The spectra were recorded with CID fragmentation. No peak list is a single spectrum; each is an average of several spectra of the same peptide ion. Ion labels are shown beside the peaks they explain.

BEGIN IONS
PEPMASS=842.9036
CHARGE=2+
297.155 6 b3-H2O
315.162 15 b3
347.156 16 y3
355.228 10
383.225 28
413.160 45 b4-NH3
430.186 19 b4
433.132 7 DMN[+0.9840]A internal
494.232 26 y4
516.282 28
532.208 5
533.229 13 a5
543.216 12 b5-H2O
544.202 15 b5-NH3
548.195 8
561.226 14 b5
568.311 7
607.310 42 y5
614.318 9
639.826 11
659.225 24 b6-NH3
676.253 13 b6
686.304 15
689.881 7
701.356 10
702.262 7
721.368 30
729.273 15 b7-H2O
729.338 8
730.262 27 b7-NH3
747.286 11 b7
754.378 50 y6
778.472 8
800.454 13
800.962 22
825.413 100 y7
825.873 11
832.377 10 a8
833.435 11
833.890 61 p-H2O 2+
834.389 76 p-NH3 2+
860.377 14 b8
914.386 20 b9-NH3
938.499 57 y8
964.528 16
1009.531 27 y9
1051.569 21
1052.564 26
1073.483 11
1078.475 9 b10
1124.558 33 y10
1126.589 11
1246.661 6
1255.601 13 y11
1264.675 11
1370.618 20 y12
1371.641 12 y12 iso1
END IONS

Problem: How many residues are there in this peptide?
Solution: 15 residues long.

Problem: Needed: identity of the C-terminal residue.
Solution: R (arginine).

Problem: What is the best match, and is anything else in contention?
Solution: QSVDMN[+0.9840]AIAFLFDGR
Estimated confidence: 0.99

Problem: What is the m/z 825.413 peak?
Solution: The peak at m/z 825.413 is the ion y7, which here means the last 7 residues (AFLFDGR), charge 1+.

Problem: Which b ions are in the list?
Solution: b3, b4, b5, b6, b7, b8 and b10.

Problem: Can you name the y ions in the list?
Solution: y3, y4, y5, y6, y7, y8, y9, y10, y11 and y12.